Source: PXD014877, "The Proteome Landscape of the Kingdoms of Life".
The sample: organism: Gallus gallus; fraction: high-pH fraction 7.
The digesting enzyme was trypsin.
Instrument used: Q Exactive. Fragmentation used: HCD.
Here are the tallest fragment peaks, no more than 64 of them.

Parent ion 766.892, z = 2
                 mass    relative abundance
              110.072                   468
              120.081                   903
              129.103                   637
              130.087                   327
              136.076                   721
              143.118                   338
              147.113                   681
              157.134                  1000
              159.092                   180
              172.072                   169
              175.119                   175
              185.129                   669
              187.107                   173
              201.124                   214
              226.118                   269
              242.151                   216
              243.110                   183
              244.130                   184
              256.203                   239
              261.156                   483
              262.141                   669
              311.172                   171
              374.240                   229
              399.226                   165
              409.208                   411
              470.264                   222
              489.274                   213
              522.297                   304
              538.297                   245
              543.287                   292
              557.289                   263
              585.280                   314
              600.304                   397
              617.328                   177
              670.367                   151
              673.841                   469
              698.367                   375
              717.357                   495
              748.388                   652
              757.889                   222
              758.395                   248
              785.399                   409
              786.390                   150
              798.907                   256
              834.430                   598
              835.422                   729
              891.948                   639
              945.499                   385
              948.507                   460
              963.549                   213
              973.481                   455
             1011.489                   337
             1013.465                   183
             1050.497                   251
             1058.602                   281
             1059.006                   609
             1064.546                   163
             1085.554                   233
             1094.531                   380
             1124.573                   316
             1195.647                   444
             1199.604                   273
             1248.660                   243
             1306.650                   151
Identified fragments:
* 120.08 = immonium F
* 835.42 = y_7
* 147.11 = y_1
* 262.14 = y_2
* 748.39 = y_6
* 129.10 = y_1-H2O
* 717.36 = y_13^2
* 673.84 = y_12^2
* 110.07 = immonium H
* 948.51 = y_8
* 409.21 = y_3
* 785.40 = b_8
* 600.30 = y_11^2
* 698.37 = b_7
* 1011.49 = b_10
* 130.09 = y_1-NH3
* 1124.57 = b_11
* 585.28 = b_6
* 522.30 = y_4
* 543.29 = y_9^2
* 1199.60 = y_11
* 758.40 = precursor-H2O^2 isotope
* 1085.55 = y_9
* 757.89 = precursor-H2O^2
* 201.12 = int LS
* 244.13 = y_2-H2O
* 187.11 = b_2
* 670.37 = a_7
Peptide matches:
1) VSFGGHLSPELFDK [secure]
Modifications: none; Formula: C71H105N17O21; Theoretical neutral mass: 1531.7671 Da; Matched intensity: 49%; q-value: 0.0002; Source protein: Marker of proliferation Ki-67 (MKI67, A0A8V0XI12); Location: 653-666; Residues whose order the peaks leave open: P9-E10